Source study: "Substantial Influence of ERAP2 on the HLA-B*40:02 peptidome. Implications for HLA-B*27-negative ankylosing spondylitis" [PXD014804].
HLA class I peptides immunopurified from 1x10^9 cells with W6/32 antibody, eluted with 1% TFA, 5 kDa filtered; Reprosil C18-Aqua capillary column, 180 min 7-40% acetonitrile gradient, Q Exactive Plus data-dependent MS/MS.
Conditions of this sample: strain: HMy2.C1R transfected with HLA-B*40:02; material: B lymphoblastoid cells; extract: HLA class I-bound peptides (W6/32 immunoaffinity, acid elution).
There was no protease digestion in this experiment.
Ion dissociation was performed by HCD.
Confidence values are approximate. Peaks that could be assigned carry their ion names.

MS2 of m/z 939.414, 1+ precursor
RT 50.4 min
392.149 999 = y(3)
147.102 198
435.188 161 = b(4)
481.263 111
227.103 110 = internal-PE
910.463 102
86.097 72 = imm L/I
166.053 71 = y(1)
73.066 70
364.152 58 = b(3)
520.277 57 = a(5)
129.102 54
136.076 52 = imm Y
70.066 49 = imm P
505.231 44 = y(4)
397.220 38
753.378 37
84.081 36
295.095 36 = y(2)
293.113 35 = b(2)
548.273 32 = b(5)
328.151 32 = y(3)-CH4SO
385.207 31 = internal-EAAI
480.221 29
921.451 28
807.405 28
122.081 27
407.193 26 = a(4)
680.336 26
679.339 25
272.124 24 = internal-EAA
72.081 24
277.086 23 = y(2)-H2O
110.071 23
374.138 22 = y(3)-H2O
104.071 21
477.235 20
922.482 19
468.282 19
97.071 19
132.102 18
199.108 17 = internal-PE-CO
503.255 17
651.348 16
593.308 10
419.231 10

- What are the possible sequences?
  1. YEAAIPEM[+15.9949], probability 0.99

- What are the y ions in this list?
  y1, y2, y3 and y4.

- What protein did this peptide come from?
  Activating signal cointegrator 1 complex subunit 2 (ASCC2, Q9H1I8), residues 283 to 290.

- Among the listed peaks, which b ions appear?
  b2, b3, b4 and b5.

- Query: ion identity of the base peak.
  m/z 392.149 is assigned as y(3), that is, the last 3 residues (PEM), charge 1+.